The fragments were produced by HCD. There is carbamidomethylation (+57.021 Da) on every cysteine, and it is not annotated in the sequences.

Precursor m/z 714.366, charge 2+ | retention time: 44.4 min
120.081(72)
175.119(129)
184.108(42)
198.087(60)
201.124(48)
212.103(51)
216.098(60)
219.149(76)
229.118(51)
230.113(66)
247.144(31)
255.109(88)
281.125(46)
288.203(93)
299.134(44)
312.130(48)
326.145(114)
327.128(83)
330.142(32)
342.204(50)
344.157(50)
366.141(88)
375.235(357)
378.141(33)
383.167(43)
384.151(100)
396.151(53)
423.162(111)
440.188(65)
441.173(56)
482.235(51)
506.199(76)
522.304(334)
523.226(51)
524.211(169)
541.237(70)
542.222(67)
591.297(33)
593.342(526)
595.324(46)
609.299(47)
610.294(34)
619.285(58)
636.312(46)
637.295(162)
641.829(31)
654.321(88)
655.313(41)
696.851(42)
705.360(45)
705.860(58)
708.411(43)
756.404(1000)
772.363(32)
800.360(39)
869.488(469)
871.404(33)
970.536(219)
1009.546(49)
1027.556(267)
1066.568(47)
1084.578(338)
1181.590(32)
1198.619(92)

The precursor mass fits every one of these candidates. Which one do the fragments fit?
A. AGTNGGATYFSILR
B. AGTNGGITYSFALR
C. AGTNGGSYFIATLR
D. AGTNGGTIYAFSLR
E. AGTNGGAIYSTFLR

D. Matched b and y ion counts: 8 for A, 10 for B, 8 for C, 13 for D and 8 for E.

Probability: 0.99
Assigned peaks:
120.081  imm. F
175.119  y1
198.087  int. TN-18
201.124  int. SL
212.103  b3-18
216.098  int. TN
230.113  b3
288.203  y2
326.145  b4-18
327.128  b4-17
330.142  int. GTNG
344.157  b4
375.235  y3
383.167  b5-18
384.151  b5-17
440.188  b6-18
441.173  b6-17
522.304  y4
541.237  b7-18
542.222  b7-17
591.297  y11-17(2+)
593.342  y5
641.829  y12-17(2+)
654.321  b8-18
705.360  parent-18(2+)
705.860  parent-17(2+)
756.404  y6
869.488  y7
970.536  y8
1009.546  y9-18
1027.556  y9
1066.568  y10-18
1084.578  y10
1181.590  y11-17
1198.619  y11